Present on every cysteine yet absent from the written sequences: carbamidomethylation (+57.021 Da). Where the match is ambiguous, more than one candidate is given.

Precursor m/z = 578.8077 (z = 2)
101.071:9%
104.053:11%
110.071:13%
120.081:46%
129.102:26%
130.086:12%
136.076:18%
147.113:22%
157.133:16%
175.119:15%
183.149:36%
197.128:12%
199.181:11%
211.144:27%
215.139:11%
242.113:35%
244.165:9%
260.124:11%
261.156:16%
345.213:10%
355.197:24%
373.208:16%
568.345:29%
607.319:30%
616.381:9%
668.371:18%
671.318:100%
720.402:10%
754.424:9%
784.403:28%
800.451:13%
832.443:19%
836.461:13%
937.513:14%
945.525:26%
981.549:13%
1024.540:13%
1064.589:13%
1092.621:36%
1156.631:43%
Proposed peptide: ASTIIPTM[Oxidation]IGH, low, 45%
Observed mass: 1155.601 Da
Annotated peaks: 104.053 = imm. M | 110.071 = imm. H | 242.113 = b_3-H2O | 260.124 = b_3 | 345.213 = a_4 | 355.197 = b_4-H2O | 373.208 = b_4 | 607.319 = y_6-CH4SO | 671.318 = y_6 | 720.402 = y_7-CH4SO | 784.403 = y_7

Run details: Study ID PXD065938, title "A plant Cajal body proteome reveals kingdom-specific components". organism=Nicotiana benthamiana. Recorded for this sample: material: leaf nuclear fractions and isolated Cajal bodies; extract: fluorescence-activated sorted nuclei and particles, crosslink reversed; method: label-free, Orbitrap Exploris 480, top20 HCD; pooled peak list. Protease: trypsin. Where isotope peaks gave a fragment's charge, it was converted to its singly charged m/z.